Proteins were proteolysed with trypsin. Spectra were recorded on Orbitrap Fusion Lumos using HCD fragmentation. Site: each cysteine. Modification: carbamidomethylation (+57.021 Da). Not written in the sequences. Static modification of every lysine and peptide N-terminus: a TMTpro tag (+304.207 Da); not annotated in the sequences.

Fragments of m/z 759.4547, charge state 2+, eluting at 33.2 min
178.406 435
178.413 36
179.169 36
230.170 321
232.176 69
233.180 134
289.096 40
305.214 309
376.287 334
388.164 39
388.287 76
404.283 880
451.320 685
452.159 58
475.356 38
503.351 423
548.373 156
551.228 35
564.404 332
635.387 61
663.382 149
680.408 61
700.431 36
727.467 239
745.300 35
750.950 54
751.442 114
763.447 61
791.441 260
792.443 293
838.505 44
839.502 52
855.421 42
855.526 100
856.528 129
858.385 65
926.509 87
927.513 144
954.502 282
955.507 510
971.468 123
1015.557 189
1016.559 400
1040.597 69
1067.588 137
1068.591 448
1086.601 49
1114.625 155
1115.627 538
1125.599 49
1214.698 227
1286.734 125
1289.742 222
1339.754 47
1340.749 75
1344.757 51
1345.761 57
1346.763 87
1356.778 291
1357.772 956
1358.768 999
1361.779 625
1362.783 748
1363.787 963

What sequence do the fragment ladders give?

The 2+ precursor ion, m/z 759.4547, has neutral mass 1516.895 Da.

The y ions, taken from the C-terminus, build up from water plus a proton (19.018):
y1 451.320: +432.302 = K(+304.21)
y2 564.404: +113.084 = L/I
y3 727.467: +163.063 = Y
y4 855.526: +128.059 = Q
y5 1015.557: +160.031 = C(+57.02)
y6 1114.625: +99.068 = V
Gap from the last y ion to MH+: 403.28 = V with the terminal +304.21

Beginning at a proton (1.007), read the b ions from the N-terminus:
b1 404.283: +403.276 = V with the terminal +304.21
b2 503.351: +99.068 = V
b3 663.382: +160.031 = C(+57.02)
b4 791.441: +128.059 = Q
b5 954.502: +163.061 = Y
b6 1067.588: +113.086 = L/I
From the last b ion up to MH+ less water: 432.30 = K(+304.21)

The matched sequence, VVCQYLK, has a theoretical mass of 1516.893 Da. Telling L from I takes more than these masses.

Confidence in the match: 99%
Interpreted peaks: 305.214: intact tag, 376.287: a(1), 388.164: int(VCQ), 404.283: b(1), 451.320: y(1), 452.159: int(CQY), 475.356: a(2), 503.351: b(2), 551.228: int(VCQY), 564.404: y(2), 635.387: a(3), 663.382: b(3), 727.467: y(3), 763.447: a(4), 791.441: b(4), 838.505: y(4)-NH3, 855.526: y(4), 926.509: a(5), 954.502: b(5), 1015.557: y(5), 1067.588: b(6), 1114.625: y(6)